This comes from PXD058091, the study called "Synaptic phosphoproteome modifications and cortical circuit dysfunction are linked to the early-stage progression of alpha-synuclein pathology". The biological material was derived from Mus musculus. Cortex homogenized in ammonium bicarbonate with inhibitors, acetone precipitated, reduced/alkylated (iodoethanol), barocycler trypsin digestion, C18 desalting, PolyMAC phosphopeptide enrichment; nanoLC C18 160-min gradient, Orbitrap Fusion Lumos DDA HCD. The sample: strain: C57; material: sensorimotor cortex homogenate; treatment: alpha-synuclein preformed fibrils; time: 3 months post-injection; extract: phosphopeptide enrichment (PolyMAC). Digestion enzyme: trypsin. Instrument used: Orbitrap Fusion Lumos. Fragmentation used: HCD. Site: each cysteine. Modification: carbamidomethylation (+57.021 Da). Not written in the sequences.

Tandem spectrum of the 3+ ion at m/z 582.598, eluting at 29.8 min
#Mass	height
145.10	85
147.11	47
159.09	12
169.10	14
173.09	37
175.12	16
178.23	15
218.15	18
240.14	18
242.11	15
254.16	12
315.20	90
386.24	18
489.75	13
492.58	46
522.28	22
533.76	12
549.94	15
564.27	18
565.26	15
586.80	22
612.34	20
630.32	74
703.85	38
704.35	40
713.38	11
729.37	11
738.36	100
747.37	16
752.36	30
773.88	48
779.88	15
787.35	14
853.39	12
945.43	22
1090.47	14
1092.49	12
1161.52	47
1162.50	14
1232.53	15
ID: TAS[Phospho]FSESRADEVAPAK
Probability correct: 0.99
Lower-ranked matches: -
Elemental formula: C70H113N20O30P
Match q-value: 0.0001
Species: Mus musculus
Precursor neutral mass: 1744.772 Da
Annotation: y14-H3PO4++ at 738.36 | y3 at 315.20 | a2 at 145.10 | y12++ at 630.32 | y15-H3PO4++ at 773.88 | y1 at 147.11 | y13++ isotope at 704.35 | y13++ at 703.85 | b2 at 173.09 | y11++ at 586.80 | y10++ at 522.28 | y4 at 386.24 | y2 at 218.15 | APA internal at 240.14 | b3-H3PO4 at 242.11 | prec-H3PO4+++ at 549.94 | y14++ at 787.35 | AP internal at 169.10